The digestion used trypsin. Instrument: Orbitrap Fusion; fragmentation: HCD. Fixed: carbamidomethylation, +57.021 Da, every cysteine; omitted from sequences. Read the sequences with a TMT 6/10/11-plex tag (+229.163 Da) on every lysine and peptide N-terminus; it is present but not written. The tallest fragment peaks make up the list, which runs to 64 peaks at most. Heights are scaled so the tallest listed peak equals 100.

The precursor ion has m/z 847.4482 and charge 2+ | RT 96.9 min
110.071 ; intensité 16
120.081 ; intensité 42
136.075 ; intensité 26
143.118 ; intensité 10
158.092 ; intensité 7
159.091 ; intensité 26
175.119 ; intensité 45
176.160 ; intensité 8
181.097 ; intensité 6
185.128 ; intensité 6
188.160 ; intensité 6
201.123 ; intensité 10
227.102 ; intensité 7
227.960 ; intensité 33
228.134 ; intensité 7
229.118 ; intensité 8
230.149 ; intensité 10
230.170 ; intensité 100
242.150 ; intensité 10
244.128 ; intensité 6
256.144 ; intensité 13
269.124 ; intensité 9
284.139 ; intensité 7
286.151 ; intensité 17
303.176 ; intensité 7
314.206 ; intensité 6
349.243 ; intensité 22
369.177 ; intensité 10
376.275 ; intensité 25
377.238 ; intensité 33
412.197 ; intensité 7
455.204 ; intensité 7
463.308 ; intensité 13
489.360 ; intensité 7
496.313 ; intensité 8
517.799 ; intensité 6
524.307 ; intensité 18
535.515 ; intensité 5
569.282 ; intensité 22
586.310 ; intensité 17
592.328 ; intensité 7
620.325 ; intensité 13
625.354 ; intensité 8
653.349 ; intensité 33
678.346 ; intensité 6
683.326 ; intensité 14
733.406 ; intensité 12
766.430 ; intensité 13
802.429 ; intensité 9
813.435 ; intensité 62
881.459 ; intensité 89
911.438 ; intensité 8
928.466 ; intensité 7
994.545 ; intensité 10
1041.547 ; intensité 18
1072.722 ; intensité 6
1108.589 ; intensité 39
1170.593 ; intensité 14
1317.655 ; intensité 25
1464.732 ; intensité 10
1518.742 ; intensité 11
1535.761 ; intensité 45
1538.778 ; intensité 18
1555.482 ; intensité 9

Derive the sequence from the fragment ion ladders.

A precursor at m/z 847.4482 with charge 2+ means a neutral mass of 1692.882 Da.

y series, read from the C-terminus, starting from water plus a proton (19.018):
y1 175.119: +156.101 = R
y2 303.176: +128.057 = Q
y4 586.310: +283.134 = a gap that could be P + W
y6 813.435: +227.125 = a gap that could be A + R, or L/I + N, or Q + V
y7 928.466: +115.031 = D
y8 1041.547: +113.081 = L/I
y9 1170.593: +129.046 = E
y10 1317.655: +147.062 = F
MH+ exceeds the last y ion by 376.23, corresponding to F with the terminal +229.16

b series read N-terminus first; origin at a proton (1.007):
b1 377.238: +376.231 = F with the terminal +229.16
b2 524.307: +147.069 = F
b3 653.349: +129.042 = E
b4 766.430: +113.081 = L/I
b5 881.459: +115.029 = D
b6 994.545: +113.086 = L/I
b7 1108.589: +114.044 = N

From these steps alone: FFELDLN<gap 283.134>QR. L stands for leucine or isoleucine, which have the same mass.

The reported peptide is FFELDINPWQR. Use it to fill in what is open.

283.134 Da is PW, whose residues add up to 283.132.
Its calculated mass is 1692.883 Da, and the precursor gives 1692.882.

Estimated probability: 99%
Marked peaks: 120.081 is imm(F), 158.092 is y1-NH3, 159.091 is imm(W), 175.119 is y1, 201.123 is LD-CO internal, 228.134 is IN internal, 229.118 is LD internal, 230.170 is tag ion, 256.144 is PW-CO internal, 284.139 is PW internal, 286.151 is y2-NH3, 303.176 is y2, 349.243 is a1, 377.238 is b1, 412.197 is PWQ internal, 496.313 is a2, 524.307 is b2, 569.282 is y4-NH3, 586.310 is y4, 625.354 is a3, 653.349 is b3, 683.326 is y5-NH3, 766.430 is b4, 813.435 is y6, 881.459 is b5, 911.438 is y7-NH3, 928.466 is y7, 994.545 is b6, 1041.547 is y8, 1108.589 is b7, 1170.593 is y9, 1317.655 is y10